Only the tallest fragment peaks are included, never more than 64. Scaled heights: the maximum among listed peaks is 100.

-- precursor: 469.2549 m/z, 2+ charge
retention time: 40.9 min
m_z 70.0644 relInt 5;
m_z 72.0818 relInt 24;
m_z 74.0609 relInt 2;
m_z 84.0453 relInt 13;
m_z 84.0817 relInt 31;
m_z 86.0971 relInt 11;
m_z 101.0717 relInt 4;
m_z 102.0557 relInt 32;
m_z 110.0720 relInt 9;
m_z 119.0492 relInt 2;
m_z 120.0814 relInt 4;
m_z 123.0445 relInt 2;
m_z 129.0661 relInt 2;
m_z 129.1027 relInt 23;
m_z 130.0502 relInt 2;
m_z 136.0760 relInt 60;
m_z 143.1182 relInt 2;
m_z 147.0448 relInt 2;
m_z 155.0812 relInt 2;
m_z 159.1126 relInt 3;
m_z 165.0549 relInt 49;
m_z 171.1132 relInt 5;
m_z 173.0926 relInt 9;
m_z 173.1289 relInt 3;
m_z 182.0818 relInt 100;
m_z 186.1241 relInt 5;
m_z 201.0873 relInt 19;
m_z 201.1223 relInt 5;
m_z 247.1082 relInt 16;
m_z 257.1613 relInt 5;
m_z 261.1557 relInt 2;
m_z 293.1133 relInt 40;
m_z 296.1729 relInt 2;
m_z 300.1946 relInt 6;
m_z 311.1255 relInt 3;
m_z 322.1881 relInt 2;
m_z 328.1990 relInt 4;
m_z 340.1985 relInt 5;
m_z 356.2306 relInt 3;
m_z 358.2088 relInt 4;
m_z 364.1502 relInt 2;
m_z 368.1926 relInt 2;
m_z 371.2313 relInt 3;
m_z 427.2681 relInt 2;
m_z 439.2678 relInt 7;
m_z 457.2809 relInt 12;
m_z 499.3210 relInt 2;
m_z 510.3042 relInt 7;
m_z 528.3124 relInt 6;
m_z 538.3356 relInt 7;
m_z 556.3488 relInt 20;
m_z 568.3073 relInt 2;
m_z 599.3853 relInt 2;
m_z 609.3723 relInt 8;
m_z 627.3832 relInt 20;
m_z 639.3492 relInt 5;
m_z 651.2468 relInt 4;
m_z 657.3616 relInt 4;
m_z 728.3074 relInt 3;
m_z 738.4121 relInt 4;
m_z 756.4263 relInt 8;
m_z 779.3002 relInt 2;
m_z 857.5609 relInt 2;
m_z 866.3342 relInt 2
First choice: AGKTVVAEY (prob. 99%)
PTMs: none
Theoretical neutral mass: 936.4916 Da
Precursor error: +3.8 ppm
Bonds covered: 7 of 8
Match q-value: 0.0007
Source protein: Superkiller complex protein 2 (SKIC2, Q15477)
Residues: 336-344
Protein's organism: Homo sapiens
Observed mass: 936.495 Da
Fragment assignments: 72.0818 -> imm V, 74.0609 -> imm T, 84.0453 -> imm E-H2O, 84.0817 -> imm K-NH3, 101.0717 -> a2, 102.0557 -> imm E, 129.0661 -> b2, 136.0760 -> imm Y, 143.1182 -> internal VA-CO, 171.1132 -> internal VA, 173.0926 -> internal AE-CO, 173.1289 -> internal TV-CO, 182.0818 -> y1, 186.1241 -> internal GK, 201.0873 -> internal AE, 201.1223 -> internal TV, 257.1613 -> b3, 293.1133 -> y2-H2O, 300.1946 -> internal TVV, 311.1255 -> y2, 340.1985 -> b4-H2O, 358.2088 -> b4, 364.1502 -> y3-H2O, 371.2313 -> internal TVVA, 439.2678 -> b5-H2O, 457.2809 -> b5, 538.3356 -> b6-H2O, 556.3488 -> b6, 599.3853 -> a7, 609.3723 -> b7-H2O, 627.3832 -> b7, 738.4121 -> b8-H2O, 756.4263 -> b8

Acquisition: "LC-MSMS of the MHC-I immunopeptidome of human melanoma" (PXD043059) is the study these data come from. Sample: Homo sapiens. The sample: extract: MHC class I immunoprecipitated peptides. Protease treatment was omitted before the peptides were measured. Recorded on orbitrap.